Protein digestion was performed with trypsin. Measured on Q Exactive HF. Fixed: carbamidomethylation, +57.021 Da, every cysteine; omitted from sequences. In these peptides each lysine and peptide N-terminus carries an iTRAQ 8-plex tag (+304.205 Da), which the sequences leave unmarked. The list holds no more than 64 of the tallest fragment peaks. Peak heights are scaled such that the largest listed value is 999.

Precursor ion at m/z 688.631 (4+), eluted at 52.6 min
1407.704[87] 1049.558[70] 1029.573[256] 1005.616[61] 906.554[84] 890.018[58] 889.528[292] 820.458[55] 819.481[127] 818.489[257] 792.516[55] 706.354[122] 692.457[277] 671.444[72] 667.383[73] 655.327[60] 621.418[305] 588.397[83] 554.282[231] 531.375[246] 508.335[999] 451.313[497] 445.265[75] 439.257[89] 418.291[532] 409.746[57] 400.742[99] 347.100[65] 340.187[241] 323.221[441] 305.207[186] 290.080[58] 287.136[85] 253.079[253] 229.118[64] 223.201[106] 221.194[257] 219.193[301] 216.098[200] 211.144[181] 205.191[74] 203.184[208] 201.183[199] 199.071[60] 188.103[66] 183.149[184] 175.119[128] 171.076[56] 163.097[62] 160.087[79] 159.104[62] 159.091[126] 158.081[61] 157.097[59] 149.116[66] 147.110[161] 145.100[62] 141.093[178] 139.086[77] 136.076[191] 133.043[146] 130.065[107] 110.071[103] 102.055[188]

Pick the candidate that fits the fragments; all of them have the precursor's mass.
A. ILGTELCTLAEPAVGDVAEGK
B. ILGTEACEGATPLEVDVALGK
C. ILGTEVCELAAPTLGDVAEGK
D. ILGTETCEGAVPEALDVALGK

Pick B, ILGTEACEGATPLEVDVALGK. Number of matched b and y ions: 6 for A, 13 for B, 6 for C and 9 for D.

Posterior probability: 0.99
Identified fragments: 102.055 E immonium, 133.043 C(cam) immonium, 305.207 cleaved tag, 340.187 internal PLE, 347.100 internal CEG, 418.291 b1, 445.265 y6-NH3++, 451.313 y1, 508.335 y2, 531.375 b2, 588.397 b3, 621.418 y3, 671.444 b4-H2O, 692.457 y4, 818.489 b5, 889.528 b6, 906.554 y6, 1005.616 y7, 1049.558 b7, 1407.704 b11